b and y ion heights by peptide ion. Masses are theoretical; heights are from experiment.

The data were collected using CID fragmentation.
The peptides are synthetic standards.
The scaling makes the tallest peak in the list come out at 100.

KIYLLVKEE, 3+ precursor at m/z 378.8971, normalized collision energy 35
148.060   2 = y1+
203.103   1 = y3++
203.128   1 = b3++
242.186   1 = b2+
252.637   26 = y4++
259.670   2 = b4++
277.103   1 = y2+
309.179   23 = y5++
316.213   26 = b5++
365.721   10 = y6++
365.747   10 = b6++
405.198   34 = y3+
405.250   34 = b3+
447.253   1 = y7++
494.315   3 = b8++
503.795   2 = y8++
504.266   100 = y4+
518.334   92 = b4+
617.350   10 = y5+
631.418   23 = b5+
730.435   1 = y6+
730.486   1 = b6+
858.581   1 = b7+
893.498   1 = y7+

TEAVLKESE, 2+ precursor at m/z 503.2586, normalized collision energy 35
148.060   3 = y1+
231.098   46 = b2+
235.092   5 = y2+
302.135   25 = b3+
303.161   3 = y5++
321.695   1 = b6++
352.695   1 = y6++
364.135   3 = y3+
386.216   1 = b7++
388.213   1 = y7++
401.203   31 = b4+
429.732   2 = b8++
452.735   1 = y8++
492.230   22 = y4+
514.287   7 = b5+
605.314   59 = y5+
642.382   3 = b6+
704.383   26 = y6+
771.425   10 = b7+
775.420   100 = y7+
858.457   14 = b8+
904.462   1 = y8+

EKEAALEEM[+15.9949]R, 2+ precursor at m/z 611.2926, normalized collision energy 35
175.119   3 = y1+
258.145   24 = b2+
265.134   1 = b5++
322.154   14 = y2+
347.165   3 = y5++
382.684   3 = y6++
386.198   2 = b7++
387.187   36 = b3+
418.203   1 = y7++
451.197   40 = y3+
458.225   10 = b4+
529.262   23 = b5+
546.771   48 = y9++
580.240   100 = y4+
642.346   11 = b6+
693.324   93 = y5+
764.361   63 = y6+
771.388   23 = b7+
835.398   81 = y7+
900.431   18 = b8+
964.440   86 = y8+
1047.466   13 = b9+
1092.535   2 = y9+

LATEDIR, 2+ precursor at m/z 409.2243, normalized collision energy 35
175.119   2 = y1+
185.128   28 = b2+
266.640   1 = y4++
286.176   5 = b3+
288.203   39 = y2+
317.164   18 = y5++
352.682   1 = y6++
403.230   3 = y3+
415.219   1 = b4+
530.246   18 = b5+
532.273   11 = y4+
633.320   100 = y5+
643.330   1 = b6+
704.357   8 = y6+

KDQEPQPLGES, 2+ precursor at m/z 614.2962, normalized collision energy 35
235.092   2 = y2+
244.129   3 = b2+
292.114   4 = y3+
372.188   5 = b3+
405.198   3 = y4+
412.201   2 = b7++
468.743   6 = b8++
497.254   15 = b9++
501.230   25 = b4+
502.251   69 = y5+
561.775   100 = b10++
598.283   5 = b5+
630.309   2 = y6+
726.342   75 = b6+
727.362   52 = y7+
823.394   3 = b7+
856.405   8 = y8+
936.479   35 = b8+
984.463   2 = y9+
993.500   12 = b9+
1099.490   4 = y10+
1122.543   2 = b10+

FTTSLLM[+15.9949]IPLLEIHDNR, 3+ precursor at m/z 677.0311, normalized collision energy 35
249.123   7 = b2+
271.128   1 = y4++
289.162   8 = y2+
327.670   1 = y5++
350.171   1 = b3+
392.191   2 = y6++
404.189   2 = y3+
437.203   1 = b4+
448.733   2 = y7++
505.275   1 = y8++
541.248   8 = y4+
550.287   8 = b5+
553.801   21 = y9++
610.343   13 = y10++
654.332   3 = y5+
663.371   5 = b6+
683.861   6 = y11++
740.403   100 = y12++
783.374   4 = y6+
796.945   22 = y13++
810.407   3 = b7+
813.452   1 = b14++
840.461   34 = y14++
870.966   7 = b15++
890.985   87 = y15++
896.458   2 = y7+
923.491   2 = b8+
1009.543   1 = y8+
1106.595   6 = y9+
1133.627   1 = b10+
1219.679   1 = y10+
1246.712   1 = b11+
1366.715   1 = y11+
1375.754   1 = b12+

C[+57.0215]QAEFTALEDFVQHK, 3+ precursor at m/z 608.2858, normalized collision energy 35
206.619   1 = y3++
256.153   1 = y4++
284.172   2 = y2+
289.096   8 = b2+
329.687   4 = y5++
360.134   6 = b3+
387.201   4 = y6++
412.230   4 = y3+
451.722   3 = y7++
489.176   4 = b4+
508.264   9 = y8++
511.299   7 = y4+
543.783   5 = y9++
594.306   9 = y10++
636.245   1 = b5+
658.367   7 = y5+
667.841   26 = y11++
732.362   24 = y12++
737.292   3 = b6+
767.880   100 = y13++
773.394   17 = y6+
808.329   8 = b7+
831.910   3 = y14++
838.872   4 = b14++
902.437   12 = y7+
921.413   2 = b8+
1015.521   5 = y8+
1050.456   1 = b9+
1086.558   2 = y9+
1165.483   2 = b10+
1187.605   1 = y10+
1312.551   1 = b11+
1334.674   1 = y11+
1411.620   1 = b12+
1534.754   1 = y13+
1539.678   1 = b13+

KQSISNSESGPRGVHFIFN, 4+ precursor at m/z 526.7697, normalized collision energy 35
229.142   1 = b4++
257.161   1 = b2+
272.658   2 = b5++
280.129   5 = y2+
329.680   2 = b6++
330.515   1 = y8+++
339.174   1 = y5++
344.193   1 = b3+
362.866   1 = y9+++
373.196   6 = b7++
388.708   1 = y6++
393.213   1 = y3+
410.884   1 = y11+++
417.219   1 = y7++
424.549   1 = b12+++
437.717   10 = b8++
443.557   1 = b13+++
453.898   1 = y12+++
457.277   5 = b4+
476.579   2 = b14+++
481.233   3 = b9++
482.909   8 = y13+++
520.923   1 = y14+++
540.282   1 = y4+
543.796   2 = y9++
544.309   9 = b5+
549.934   6 = y15+++
558.270   1 = b11++
571.289   2 = b16+++
572.307   5 = y10++
587.629   1 = y16+++
608.983   17 = b17+++
615.823   20 = y11++
616.639   26 = y17+++
636.321   1 = b12++
658.352   100 = b6+
677.341   1 = y5+
680.344   16 = y12++
714.365   1 = b14++
723.860   11 = y13++
745.384   1 = b7+
776.409   1 = y6+
824.397   2 = y15++
833.430   1 = y7+
856.429   1 = b16++
874.427   1 = b8+
924.455   1 = y17++
988.485   1 = y18++

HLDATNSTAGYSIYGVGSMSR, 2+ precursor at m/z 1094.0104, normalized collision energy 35
366.177   8 = b3+
393.191   3 = y3+
437.214   6 = b4+
480.223   6 = y4+
528.761   1 = y10++
537.245   53 = y5+
538.262   16 = b5+
566.257   1 = b11++
609.773   1 = b12++
610.292   1 = y11++
636.313   11 = y6+
652.305   13 = b6+
666.315   1 = b13++
674.322   1 = y13++
693.335   62 = y7+
724.846   1 = y14++
739.337   11 = b7+
747.847   1 = b14++
768.362   1 = y15++
776.357   1 = b15++
825.383   1 = y16++
825.892   1 = b16++
840.385   13 = b8+
854.402   1 = b17++
856.398   87 = y8+
897.918   1 = b18++
911.422   41 = b9+
911.425   41 = y18++
963.439   1 = b19++
968.443   16 = b10+
969.482   32 = y9+
1056.514   88 = y10+
1131.506   53 = b11+
1218.539   18 = b12+
1219.578   33 = y11+
1276.599   100 = y12+
1331.623   31 = b13+
1347.636   61 = y13+
1448.684   37 = y14+
1494.686   44 = b14+
1535.716   42 = y15+
1551.707   7 = b15+
1649.759   31 = y16+
1650.776   71 = b16+
1707.797   6 = b17+
1750.807   27 = y17+
1794.829   3 = b18+
1821.844   40 = y18+
1925.870   3 = b19+
1936.870   65 = y19+

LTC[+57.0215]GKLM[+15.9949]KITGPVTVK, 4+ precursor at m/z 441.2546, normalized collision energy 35
147.113   8 = y1+
174.118   1 = y3++
215.139   79 = b2+
246.181   4 = y2+
272.179   18 = y5++
280.647   1 = b5++
316.838   1 = b8+++
337.189   2 = b6++
347.229   22 = y3+
351.213   5 = y7++
363.883   3 = y10+++
375.170   5 = b3+
388.216   23 = b10+++
401.577   8 = y11+++
407.755   12 = y8++
432.191   100 = b4+
446.297   6 = y4+
463.283   74 = y13+++
471.803   5 = y9++
472.596   13 = b13+++
474.754   32 = b8++
506.279   6 = b14+++
531.296   7 = b9++
539.302   28 = b15+++
543.350   13 = y5+
545.320   16 = y10++
560.286   4 = b5+
581.820   4 = b10++
600.372   22 = y6+
601.862   26 = y11++
610.331   11 = b11++
658.857   1 = b12++
665.910   2 = y12++
673.370   1 = b6+
694.421   28 = y13++
701.419   67 = y7+
708.391   6 = b13++
758.915   11 = b14++
774.436   2 = y14++
808.449   1 = b15++
814.503   13 = y8+
820.406   1 = b7+
942.598   1 = y9+
948.501   1 = b8+

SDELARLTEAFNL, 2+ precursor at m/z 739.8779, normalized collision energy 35
246.145   13 = y2+
332.109   1 = b3+
393.211   13 = b7++
393.213   13 = y3+
445.193   4 = b4+
464.250   13 = y4+
482.267   1 = y8++
508.256   1 = b9++
516.230   3 = b5+
543.775   12 = b10++
574.327   5 = y10++
593.293   13 = y5+
617.309   33 = b11++
638.848   4 = y11++
672.331   9 = b6+
674.331   100 = b12++
694.341   11 = y6+
696.362   9 = y12++
785.415   13 = b7+
807.425   4 = y7+
886.463   27 = b8+
963.526   5 = y8+
1015.505   48 = b9+
1034.563   4 = y9+
1086.543   41 = b10+
1147.647   1 = y10+
1233.611   56 = b11+
1276.690   1 = y11+
1347.654   1 = b12+
1391.717   1 = y12+